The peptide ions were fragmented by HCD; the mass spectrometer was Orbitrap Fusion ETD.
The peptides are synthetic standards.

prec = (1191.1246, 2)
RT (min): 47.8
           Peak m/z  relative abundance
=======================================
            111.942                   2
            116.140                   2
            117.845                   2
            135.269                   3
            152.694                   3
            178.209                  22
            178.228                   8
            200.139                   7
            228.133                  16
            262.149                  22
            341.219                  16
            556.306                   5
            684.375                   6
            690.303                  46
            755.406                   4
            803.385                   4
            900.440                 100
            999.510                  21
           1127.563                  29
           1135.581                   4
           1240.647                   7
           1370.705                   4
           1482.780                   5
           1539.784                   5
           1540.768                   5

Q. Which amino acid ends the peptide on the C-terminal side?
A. R, that is, arginine.

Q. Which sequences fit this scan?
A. NLLQSGAASGLELQVPLPSEDSR
Estimated confidence: 0.99
Other possibilities: -

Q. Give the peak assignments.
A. 200.139 is a2; 228.133 is b2; 262.149 is y2; 341.219 is b3; 556.306 is b5; 690.303 is y6; 755.406 is b8; 803.385 is y7; 900.440 is y8; 999.510 is y9; 1127.563 is y10; 1240.647 is y11; 1482.780 is y13; 1539.784 is y14; 1540.768 is y14 isotope

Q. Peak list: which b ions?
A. b2, b3, b5 and b8.

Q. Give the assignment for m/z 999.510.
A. Assignment for m/z 999.510: y9, i.e. the last 9 residues (VPLPSEDSR), charge 1+.

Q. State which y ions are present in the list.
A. y2, y6, y7, y8, y9, y10, y11, y13 and y14.

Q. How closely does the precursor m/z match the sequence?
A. The calculated m/z comes out at 1191.1190, for an error of +4.7 ppm.